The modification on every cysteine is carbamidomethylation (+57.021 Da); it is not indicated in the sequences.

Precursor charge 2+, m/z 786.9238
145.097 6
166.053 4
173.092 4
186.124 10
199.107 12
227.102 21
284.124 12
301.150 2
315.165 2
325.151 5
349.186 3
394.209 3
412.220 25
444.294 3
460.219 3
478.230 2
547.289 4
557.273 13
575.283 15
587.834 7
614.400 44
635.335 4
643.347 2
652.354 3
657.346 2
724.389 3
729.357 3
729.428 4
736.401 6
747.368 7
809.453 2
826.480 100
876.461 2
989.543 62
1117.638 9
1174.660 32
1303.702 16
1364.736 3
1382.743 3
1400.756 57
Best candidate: TAPEGKYPDGIRGVL [99%]
Precursor mass error: +1.5 ppm | Intensity explained: 91% | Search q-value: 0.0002 | Neutral mass: 1571.833 Da | Termini: one end was not made by the enzyme | Order not fixed by the main ion series: G10-I11, R12-L15
Annotation: 444.294: y4; 614.400: y6; 729.428: y7; 826.480: y8; 989.543: y9; 1117.638: y10; 1174.660: y11; 587.834: y11(2+); 1303.702: y12; 652.354: y12(2+); 1400.756: y13; 736.401: y14(2+); 173.092: b2; 747.368: b7; 809.453: y8-NH3; 643.347: y12-H2O(2+); 1382.743: y13-H2O; 729.357: b7-H2O; 145.097: a2; 186.124: internal GK; 199.107: internal PE-CO; 227.102: internal PE; 284.124: internal PEG; 315.165: internal EGK; 349.186: internal GKY; 412.220: internal PEGK; 478.230: internal EGKY; 575.283: internal PEGKY

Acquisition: Sample origin: Caenorhabditis elegans. Protease used: chymotrypsin.